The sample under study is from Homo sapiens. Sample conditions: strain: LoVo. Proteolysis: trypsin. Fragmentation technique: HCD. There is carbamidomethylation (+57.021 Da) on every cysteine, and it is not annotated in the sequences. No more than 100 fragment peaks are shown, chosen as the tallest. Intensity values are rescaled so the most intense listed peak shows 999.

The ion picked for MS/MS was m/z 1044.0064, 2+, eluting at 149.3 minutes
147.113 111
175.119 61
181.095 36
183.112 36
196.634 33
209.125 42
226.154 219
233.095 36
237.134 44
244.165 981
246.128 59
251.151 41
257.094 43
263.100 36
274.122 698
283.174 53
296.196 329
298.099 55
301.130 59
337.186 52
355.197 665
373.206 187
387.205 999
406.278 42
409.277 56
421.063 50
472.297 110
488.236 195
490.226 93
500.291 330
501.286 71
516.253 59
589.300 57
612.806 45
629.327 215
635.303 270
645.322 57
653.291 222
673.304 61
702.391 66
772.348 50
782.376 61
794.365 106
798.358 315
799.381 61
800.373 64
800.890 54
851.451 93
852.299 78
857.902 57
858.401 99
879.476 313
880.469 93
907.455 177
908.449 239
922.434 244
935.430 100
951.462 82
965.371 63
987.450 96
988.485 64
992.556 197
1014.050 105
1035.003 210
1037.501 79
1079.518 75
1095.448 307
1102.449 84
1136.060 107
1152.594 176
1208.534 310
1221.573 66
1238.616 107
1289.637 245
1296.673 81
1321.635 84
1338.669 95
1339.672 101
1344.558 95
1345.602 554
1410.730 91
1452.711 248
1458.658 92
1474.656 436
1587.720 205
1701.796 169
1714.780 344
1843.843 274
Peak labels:
147.113  y1+
226.154  y2-H2O+
244.165  y2+
246.128  a2+
251.151  HL internal
263.100  FD internal
274.122  b2+
301.130  HY internal
355.197  y3-H2O+
373.206  y3+
387.205  b3+
472.297  a4+
488.236  y4+
500.291  b4+
635.303  y5+
645.322  b10++
673.304  y10++
794.365  y12++
798.358  y6+
857.902  b13++
858.401  b13++ M+1
879.476  b7+
907.455  y14++
922.434  b14++
935.430  y7+
987.450  y15++
992.556  b8+
1035.003  prec-H2O++
1095.448  y8+
1152.594  b9+
1208.534  y9+
1289.637  b10+
1345.602  y10+
1452.711  b11+
1474.656  y11+
1587.720  y12+
1714.780  b13+
1843.843  b14+
Proposed peptide: ICLLLEHLCHYFDEPK [very strong]
Elemental formula: C95H143N23O26S2
Calculated monoisotopic mass: 2086.0016 Da
Error: -1.6 ppm
Explained intensity: 70%
Bonds covered: 15 of 15
From protein: Ribonuclease P protein subunit p40 (RPP40, O75818)
Protein positions: 290-305
Precursor neutral mass: 2085.998 Da
Order not shown by the fragments: none